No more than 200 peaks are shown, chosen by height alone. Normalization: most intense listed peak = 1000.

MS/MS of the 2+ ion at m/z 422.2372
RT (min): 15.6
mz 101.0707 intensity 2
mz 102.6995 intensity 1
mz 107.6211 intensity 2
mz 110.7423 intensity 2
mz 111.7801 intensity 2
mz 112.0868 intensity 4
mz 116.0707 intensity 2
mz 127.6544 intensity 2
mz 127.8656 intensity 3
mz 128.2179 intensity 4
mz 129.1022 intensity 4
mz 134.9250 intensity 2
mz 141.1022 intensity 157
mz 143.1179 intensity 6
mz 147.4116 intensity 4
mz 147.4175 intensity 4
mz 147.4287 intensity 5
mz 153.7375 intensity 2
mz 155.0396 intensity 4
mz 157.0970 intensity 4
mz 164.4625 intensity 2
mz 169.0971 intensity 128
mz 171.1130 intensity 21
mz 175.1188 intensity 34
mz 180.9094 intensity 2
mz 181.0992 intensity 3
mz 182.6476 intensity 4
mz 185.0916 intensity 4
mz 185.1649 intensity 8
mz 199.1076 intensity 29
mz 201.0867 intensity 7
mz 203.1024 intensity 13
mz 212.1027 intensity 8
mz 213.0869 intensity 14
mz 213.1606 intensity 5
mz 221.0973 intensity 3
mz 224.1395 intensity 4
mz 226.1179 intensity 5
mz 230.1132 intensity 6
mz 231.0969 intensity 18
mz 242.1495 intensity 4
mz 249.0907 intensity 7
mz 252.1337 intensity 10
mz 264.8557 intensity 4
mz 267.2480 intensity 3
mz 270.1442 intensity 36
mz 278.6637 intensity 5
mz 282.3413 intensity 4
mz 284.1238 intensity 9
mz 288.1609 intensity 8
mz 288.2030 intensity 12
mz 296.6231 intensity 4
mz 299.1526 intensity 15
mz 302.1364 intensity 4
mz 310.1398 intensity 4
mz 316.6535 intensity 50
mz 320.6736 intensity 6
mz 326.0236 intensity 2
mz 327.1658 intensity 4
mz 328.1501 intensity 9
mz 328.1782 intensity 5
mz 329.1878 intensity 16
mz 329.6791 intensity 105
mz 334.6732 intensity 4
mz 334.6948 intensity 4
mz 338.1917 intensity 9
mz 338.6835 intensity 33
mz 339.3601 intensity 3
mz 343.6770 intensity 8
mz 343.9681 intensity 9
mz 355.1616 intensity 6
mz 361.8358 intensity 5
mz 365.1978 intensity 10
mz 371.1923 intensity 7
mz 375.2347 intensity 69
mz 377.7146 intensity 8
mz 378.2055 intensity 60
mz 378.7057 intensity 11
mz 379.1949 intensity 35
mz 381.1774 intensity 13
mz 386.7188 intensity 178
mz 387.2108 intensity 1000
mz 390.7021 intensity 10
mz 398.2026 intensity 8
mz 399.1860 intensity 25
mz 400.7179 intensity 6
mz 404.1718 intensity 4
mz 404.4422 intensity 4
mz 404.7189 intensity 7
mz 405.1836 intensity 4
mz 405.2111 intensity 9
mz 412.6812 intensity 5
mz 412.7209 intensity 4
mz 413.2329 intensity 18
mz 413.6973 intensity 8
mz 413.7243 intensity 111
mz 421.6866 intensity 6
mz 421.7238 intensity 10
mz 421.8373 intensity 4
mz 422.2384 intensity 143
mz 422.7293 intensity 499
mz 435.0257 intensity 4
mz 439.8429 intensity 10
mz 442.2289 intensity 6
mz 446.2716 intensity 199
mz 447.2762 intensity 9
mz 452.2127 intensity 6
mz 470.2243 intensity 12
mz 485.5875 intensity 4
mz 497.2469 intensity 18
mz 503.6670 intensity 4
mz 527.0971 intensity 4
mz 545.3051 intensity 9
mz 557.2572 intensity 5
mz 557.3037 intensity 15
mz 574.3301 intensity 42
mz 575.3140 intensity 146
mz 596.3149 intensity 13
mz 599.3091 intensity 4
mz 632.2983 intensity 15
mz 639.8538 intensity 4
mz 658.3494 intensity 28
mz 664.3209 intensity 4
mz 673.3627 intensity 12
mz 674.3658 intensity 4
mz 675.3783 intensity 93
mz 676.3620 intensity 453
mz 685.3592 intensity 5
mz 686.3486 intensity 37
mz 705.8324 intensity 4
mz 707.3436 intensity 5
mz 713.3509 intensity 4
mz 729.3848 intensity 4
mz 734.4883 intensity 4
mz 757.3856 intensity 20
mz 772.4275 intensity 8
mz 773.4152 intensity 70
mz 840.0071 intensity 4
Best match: APTQASIR (0.99)
Chemical formula: C35H62N12O12; Calculated mass: 842.4610 Da; Intensity explained: 34%; Measured neutral mass: 842.460 Da
Fragment assignments: 175.1188 = y1; 288.2030 = y2; 375.2347 = y3; 446.2716 = y4; 574.3301 = y5; 675.3783 = y6; 338.1917 = y6^2; 772.4275 = y7; 386.7188 = y7^2; 169.0971 = b2; 270.1442 = b3; 398.2026 = b4; 557.3037 = y5-NH3; 278.6637 = y5-H2O^2; 658.3494 = y6-NH3; 329.1878 = y6-H2O^2; 329.6791 = y6-NH3^2; 377.7146 = y7-H2O^2; 378.2055 = y7-NH3^2; 252.1337 = b3-H2O; 381.1774 = b4-NH3; 452.2127 = b5-NH3; 141.1022 = a2; 242.1495 = a3; 413.2329 = precursor-H2O^2; 413.7243 = precursor-NH3^2; 422.2384 = precursor^2; 327.1658 = int PTQ; 101.0707 = Imm-Q; 112.0868 = Imm-R-NH3; 378.7057 = y7-NH3^2 iso1; 447.2762 = y4 iso1

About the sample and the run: Conditions of this sample: run type: standard. Fragmentation mode: HCD. These are synthetic peptides, not a digest.